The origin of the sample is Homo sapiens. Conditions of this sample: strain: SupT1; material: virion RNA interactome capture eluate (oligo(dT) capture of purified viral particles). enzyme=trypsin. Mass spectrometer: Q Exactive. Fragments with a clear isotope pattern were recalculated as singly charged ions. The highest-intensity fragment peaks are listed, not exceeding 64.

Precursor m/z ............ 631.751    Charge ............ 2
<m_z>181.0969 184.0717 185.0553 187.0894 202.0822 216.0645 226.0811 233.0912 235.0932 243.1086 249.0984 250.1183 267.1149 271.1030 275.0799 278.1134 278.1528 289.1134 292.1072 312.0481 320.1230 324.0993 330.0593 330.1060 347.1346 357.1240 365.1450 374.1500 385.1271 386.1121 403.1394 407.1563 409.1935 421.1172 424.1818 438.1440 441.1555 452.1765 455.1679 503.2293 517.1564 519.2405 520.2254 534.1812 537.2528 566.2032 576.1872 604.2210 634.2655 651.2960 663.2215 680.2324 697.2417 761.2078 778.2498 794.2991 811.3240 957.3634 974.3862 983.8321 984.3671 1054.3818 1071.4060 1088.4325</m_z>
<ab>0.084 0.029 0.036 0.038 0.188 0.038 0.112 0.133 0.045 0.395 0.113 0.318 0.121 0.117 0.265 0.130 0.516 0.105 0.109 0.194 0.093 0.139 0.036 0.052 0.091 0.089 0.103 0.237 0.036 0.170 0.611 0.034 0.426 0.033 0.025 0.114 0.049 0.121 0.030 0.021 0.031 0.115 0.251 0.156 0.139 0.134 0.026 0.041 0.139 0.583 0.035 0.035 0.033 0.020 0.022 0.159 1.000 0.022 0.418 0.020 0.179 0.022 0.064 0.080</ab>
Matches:
1) SSNYC[+57.0215]NQMMK, high
Modifications: carbamidomethylation on C5
Cleavages seen: 7 of 9
Protein: Ribonuclease pancreatic (RNASE1, P61823)
Residues: 48-57
Organism: Bos taurus
Neutral mass: 1261.487 Da
Peptide ends: one end was not made by the enzyme
Labelled peaks:
811.32	y6
403.14	int. C[+57.0215]NQ
651.30	y5
278.15	y2
409.19	y3
974.39	y7
243.11	int. NQ
250.12	int. NY-CO
275.08	int. C[+57.0215]N
520.23	y4-NH3
374.15	int. NQM
202.08	int. SN
794.30	y6-NH3
534.18	int. C[+57.0215]NQM
324.10	int. YC[+57.0215]
537.25	y4
634.27	y5-NH3
566.20	int. YC[+57.0215]NQ
278.11	int. NY
452.18	b4
271.10	b3-H2O
519.24	y4-H2O
438.14	int. NYC[+57.0215]
289.11	b3
365.15	int. SNY
347.13	int. SNY-H2O
1088.43	y8
1071.41	y8-NH3
184.07	int. SN-H2O
424.18	a4
957.36	y7-NH3